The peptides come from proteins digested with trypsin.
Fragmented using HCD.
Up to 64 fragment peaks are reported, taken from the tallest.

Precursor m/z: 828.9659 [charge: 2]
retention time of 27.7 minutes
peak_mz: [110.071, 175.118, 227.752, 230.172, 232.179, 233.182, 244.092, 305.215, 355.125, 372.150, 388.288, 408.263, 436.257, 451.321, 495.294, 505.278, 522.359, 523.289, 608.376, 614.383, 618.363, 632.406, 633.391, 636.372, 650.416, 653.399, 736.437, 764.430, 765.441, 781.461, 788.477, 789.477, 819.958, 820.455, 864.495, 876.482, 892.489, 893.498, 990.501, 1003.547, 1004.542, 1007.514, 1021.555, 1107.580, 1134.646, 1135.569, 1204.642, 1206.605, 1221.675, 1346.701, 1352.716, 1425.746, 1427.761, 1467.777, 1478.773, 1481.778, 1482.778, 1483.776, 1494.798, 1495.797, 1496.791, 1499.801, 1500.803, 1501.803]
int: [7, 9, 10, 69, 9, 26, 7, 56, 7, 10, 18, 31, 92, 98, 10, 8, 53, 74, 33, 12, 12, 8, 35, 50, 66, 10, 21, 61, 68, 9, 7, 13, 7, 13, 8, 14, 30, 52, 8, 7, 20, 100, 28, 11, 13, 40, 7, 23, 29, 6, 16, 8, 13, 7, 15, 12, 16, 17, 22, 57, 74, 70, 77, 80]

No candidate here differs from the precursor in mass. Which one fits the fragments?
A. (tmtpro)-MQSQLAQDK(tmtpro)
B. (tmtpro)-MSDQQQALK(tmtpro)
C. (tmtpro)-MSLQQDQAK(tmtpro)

Option C, (tmtpro)-MSLQQDQAK(tmtpro). Matching the b and y ions to the spectrum gives 6 for A, 6 for B and 16 for C.

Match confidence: confident
Annotated peaks: 451.321 y1 | 522.359 y2 | 650.416 y3 | 765.441 y4 | 893.498 y5 | 1021.555 y6 | 1134.646 y7 | 1221.675 y8 | 436.257 b1 | 523.289 b2 | 636.372 b3 | 764.430 b4 | 892.489 b5 | 1007.514 b6 | 1135.569 b7 | 1206.605 b8 | 632.406 y3-H2O | 633.391 y3-NH3 | 876.482 y5-NH3 | 1003.547 y6-H2O | 1004.542 y6-NH3 | 1204.642 y8-NH3 | 505.278 b2-H2O | 618.363 b3-H2O | 990.501 b6-NH3 | 408.263 a1 | 495.294 a2 | 608.376 a3 | 736.437 a4 | 864.495 a5 | 1107.580 a7 | 819.958 p-H2O^2+ | 820.455 p-NH3^2+ | 244.092 internal QD | 372.150 internal QQD | 305.215 intact tag